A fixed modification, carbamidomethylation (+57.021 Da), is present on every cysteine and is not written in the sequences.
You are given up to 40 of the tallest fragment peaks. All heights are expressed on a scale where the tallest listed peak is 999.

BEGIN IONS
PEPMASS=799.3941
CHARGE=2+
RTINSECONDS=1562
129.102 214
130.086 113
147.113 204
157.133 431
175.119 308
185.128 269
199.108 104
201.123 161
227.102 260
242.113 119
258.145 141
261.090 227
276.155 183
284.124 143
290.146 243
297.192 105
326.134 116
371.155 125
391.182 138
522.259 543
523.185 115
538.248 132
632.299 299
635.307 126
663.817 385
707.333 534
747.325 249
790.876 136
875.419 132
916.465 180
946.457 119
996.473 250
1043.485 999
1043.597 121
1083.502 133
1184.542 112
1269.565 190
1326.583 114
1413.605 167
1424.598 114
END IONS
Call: ALSGPEPAKDNVEDR (0.99)
Bonds covered: 10 of 14
Protein match: AF4/FMR2 family member 1 (AFF1, P51825)
Species: Homo sapiens
Peak labels: 175.119 (y1); 290.146 (y2); 632.299 (y5); 747.325 (y6); 875.419 (y7); 946.457 (y8); 522.259 (y9++); 635.307 (y11++); 663.817 (y12++); 707.333 (y13++); 185.128 (b2); 157.133 (a2); 790.876 (prec-NH3++); 199.108 (internal PE-CO); 201.123 (internal LS); 227.102 (internal PE); 242.113 (internal SGP); 258.145 (internal LSG); 284.124 (internal GPE); 297.192 (internal PAK); 371.155 (internal SGPE)

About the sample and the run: The sample comes from Homo sapiens. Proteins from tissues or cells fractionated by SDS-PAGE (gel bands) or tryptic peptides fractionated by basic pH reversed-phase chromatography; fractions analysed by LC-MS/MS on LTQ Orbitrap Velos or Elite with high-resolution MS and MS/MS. Experimental condition: clinical group: histologically normal; time: adult; material: CD8+ T cells; extract: basic reversed-phase peptide fractionation; method: basic reversed-phase fractionation, LTQ Orbitrap Elite; fraction: 15. Proteolytic enzyme: trypsin. MS/MS fragmentation: HCD.